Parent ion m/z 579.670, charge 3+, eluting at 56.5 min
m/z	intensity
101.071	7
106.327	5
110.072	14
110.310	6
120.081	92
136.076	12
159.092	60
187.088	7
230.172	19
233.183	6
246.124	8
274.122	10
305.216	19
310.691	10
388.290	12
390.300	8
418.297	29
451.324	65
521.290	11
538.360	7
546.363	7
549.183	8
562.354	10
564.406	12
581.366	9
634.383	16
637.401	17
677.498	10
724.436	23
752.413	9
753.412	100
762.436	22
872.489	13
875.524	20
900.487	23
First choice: (tmtpro)-LYGDFLSWK(tmtpro)
Confidence in the match: very strong, 99%
Could also be: -
Molecular formula: C72[13C]14H127N13[15N]4O20 | Calculated monoisotopic mass: 1735.9794 Da | Matched intensity: 70% | Bonds covered: 7 of 8 | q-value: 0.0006 | Protein's organism: Mus musculus | Precursor neutral mass: 1735.988 Da
Interpreted peaks: 451.324 y1 +K(tmtpro), 637.401 y2 +W, 724.436 y3 +S, 418.297 b1 +(tmtpro)-L, 581.366 b2 +Y, 753.412 b4 +GD, 900.487 b5 +F, 310.691 y2-NH3^2, 390.300 a1, 872.489 a5, 246.124 int. SW-CO, 274.122 int. SW, 120.081 Imm-F, 136.076 Imm-Y, 159.092 Imm-W, 305.216 whole tag

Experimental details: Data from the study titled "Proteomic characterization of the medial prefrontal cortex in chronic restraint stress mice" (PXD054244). The sample was sourced from Mus musculus. Proteins were cut into peptides with trypsin. Which instrument? Orbitrap Fusion Lumos.